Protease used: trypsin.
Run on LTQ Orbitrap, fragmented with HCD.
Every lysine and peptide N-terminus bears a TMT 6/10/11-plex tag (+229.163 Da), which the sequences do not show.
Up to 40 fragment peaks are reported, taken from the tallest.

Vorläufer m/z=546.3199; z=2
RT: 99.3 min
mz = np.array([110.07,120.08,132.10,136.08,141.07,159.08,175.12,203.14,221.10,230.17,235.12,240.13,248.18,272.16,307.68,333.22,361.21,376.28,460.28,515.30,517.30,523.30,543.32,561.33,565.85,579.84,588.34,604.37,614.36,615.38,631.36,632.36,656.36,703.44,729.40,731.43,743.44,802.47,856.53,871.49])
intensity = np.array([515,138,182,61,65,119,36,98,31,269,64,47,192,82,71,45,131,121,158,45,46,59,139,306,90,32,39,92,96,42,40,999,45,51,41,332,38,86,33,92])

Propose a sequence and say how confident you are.
- MVTAVASAL (very strong)

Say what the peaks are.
{"132.10": "y1", "141.07": "int. AS-H2O", "159.08": "int. AS", "203.14": "y2", "230.17": "cleaved tag", "272.16": "y3-H2O", "333.22": "a1", "361.21": "b1", "460.28": "b2", "543.32": "b3-H2O", "561.33": "b3", "604.37": "a4", "614.36": "b4-H2O", "632.36": "b4", "703.44": "a5", "731.43": "b5", "802.47": "b6", "871.49": "b7-H2O"}